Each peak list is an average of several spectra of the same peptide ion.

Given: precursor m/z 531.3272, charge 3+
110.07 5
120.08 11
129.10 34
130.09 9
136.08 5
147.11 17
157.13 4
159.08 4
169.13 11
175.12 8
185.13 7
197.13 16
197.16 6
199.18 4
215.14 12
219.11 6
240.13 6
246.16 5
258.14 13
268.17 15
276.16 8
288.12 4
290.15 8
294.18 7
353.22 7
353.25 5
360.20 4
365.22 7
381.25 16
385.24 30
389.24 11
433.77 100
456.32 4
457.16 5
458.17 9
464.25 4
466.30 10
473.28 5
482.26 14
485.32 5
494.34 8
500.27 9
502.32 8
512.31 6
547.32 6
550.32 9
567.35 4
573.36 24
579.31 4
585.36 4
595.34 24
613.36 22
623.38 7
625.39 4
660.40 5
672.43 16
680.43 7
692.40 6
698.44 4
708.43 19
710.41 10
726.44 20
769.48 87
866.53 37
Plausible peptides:
1) EIKELLPPVALLEK - 0.99
Elemental formula: C75H130N16O21
Calculated monoisotopic mass: 1590.9596 Da
Intensity explained: 77%
Backbone bonds with an ion: 10 of 13
Protein's organism: Escherichia coli
Peak identities: y1-H2O (129.10), y1-NH3 (130.09), y1 (147.11), internal AL-CO (157.13), internal PV-CO (169.13), internal AL (185.13), internal PV (197.13), a2 (215.14), y2-H2O (258.14), internal PVA (268.17), y2 (276.16), internal PPV (294.18), b3-H2O (353.22), internal PPVA (365.22), internal PVAL (381.25), y7^2+ (385.24), y3 (389.24), y8^2+ (433.77), b4-H2O (482.26), internal PVALL (494.34), b4 (500.27), y4 (502.32), y5 (573.36), a5 (585.36), b5-H2O (595.34), b5 (613.36), internal PVALLE (623.38), y6 (672.43), a6 (698.44), b6-H2O (708.43), b6 (726.44), y7 (769.48), y8 (866.53)

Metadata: Organism(s): Escherichia coli. Method used for fragmentation: HCD.